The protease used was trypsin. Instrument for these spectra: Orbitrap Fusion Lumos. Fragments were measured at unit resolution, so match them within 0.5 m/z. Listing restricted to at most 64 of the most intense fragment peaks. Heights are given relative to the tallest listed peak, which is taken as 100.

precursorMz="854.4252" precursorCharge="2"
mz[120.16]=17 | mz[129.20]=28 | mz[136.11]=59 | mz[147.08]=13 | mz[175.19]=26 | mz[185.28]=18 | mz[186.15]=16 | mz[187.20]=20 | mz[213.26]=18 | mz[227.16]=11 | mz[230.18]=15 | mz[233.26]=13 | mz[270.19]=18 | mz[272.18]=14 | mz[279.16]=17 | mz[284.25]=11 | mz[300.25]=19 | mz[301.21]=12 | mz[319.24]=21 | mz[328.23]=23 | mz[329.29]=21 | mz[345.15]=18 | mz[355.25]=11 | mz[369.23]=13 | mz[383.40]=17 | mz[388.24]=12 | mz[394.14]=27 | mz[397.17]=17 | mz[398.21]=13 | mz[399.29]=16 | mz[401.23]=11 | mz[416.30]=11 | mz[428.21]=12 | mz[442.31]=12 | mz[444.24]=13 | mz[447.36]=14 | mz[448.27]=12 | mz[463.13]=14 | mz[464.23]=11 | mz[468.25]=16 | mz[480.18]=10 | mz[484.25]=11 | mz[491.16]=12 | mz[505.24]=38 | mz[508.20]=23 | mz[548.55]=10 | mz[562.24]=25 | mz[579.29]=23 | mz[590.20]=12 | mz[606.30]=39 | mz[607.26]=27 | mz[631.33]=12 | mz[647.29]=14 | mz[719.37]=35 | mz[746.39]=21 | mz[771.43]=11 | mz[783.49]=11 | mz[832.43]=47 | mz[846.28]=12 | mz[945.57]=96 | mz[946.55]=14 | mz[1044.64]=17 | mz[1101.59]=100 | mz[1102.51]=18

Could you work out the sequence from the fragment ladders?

Neutral mass 1706.836 Da (precursor m/z 854.4252, 2+).

Here is the y series, read from the C-terminus and starting from water plus a proton (19.018):
y1 147.08: +128.06 = K/Q
y3 319.24: +172.16 = a gap that fits A + T, or D + G (order open)
y? 505.24: +186.00 = a gap that fits W, or A + D, or E + G, or S + V (order open)
y? 606.30: +101.06 = T
y? 719.37: +113.07 = L/I
y? 832.43: +113.06 = L/I
y? 945.57: +113.14 = L/I
y? 1044.64: +99.07 = V
y? 1101.59: +56.95 = G
From the final y ion to the whole peptide (MH+): 606.25 = a gap of unknown composition

Reading from the N-terminal end, the b series starts at a proton (1.007):
b2 279.16: +278.15 = a gap that fits D + Y, or F + M, or M + M(+15.99) (order open)
b3 394.14: +114.98 = D
b4 508.20: +114.06 = N
b5 607.26: +99.06 = V

That gives (278.15 Da)DNVGVLLLT(186.00 Da)(172.16 Da)(K/Q); these steps do not settle the rest. Leu and Ile weigh the same, so both are written L.

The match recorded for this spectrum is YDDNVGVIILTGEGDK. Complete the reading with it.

YD accounts for the 278.15 gap (calc. 278.090).
GE accounts for the 186.00 gap (calc. 186.064).
GD accounts for the 172.16 gap (calc. 172.048).
The peptide's calculated mass is 1706.836 Da.

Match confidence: 0.99
Fragment ions: 147.08 = y1, 319.24 = y3, 505.24 = y5, 606.30 = y6, 719.37 = y7, 832.43 = y8, 945.57 = y9, 1044.64 = y10, 1101.59 = y11, 279.16 = b2, 394.14 = b3, 508.20 = b4, 607.26 = b5, 129.20 = y1-H2O, 491.16 = b4-NH3, 590.20 = b5-NH3, 647.29 = b6-NH3, 746.39 = b7-NH3, 480.18 = a4, 579.29 = a5, 946.55 = y9 isotope